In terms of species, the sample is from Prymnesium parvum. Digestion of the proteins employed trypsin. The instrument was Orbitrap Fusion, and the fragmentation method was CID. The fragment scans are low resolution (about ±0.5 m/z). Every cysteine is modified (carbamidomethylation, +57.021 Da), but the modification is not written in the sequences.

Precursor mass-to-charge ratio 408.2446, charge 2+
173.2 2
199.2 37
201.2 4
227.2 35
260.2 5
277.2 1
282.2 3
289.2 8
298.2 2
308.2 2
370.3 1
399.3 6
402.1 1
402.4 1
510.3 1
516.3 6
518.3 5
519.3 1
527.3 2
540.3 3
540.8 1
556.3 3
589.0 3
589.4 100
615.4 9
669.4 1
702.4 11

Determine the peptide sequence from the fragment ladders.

The precursor ion at m/z 408.2446 carries charge 2+, so its neutral mass is 814.475 Da.

Beginning at water plus a proton (19.018), read the y ions from the C-terminus:
y2 260.2: +241.2 = a gap that may be K/Q + L/I (this step gives no order)
y4 518.3: +258.1 = perhaps E + E
y5 589.4: +71.1 = A
y6 702.4: +113.0 = L/I
Mass difference, last y ion to MH+: 113.1 = L/I

For the b series, read from the N-terminus and start from a proton (1.007):
b2 227.2: +226.2 = a gap that may be E + P, or L/I + L/I (this step gives no order)
b3 298.2: +71.0 = A
b5 556.3: +258.1 = perhaps E + E
b6 669.4: +113.1 = L/I
Mass difference, last b ion to MH+ minus H2O: 128.1 = K/Q

So far the sequence reads LLA[258.1 Da]L(K/Q), with masses in place of the unread parts. Read L as L or I.

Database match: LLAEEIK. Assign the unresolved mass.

258.1 Da is EE, whose residues add up to 258.085.
The peptide's calculated mass is 814.480 Da.

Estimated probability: 95%
Assignments: {"589.4": "y5", "199.2": "a2", "227.2": "b2", "702.4": "y6", "518.3": "y4", "260.2": "y2", "556.3": "b5", "298.2": "b3", "519.3": "y4 M+1", "669.4": "b6"}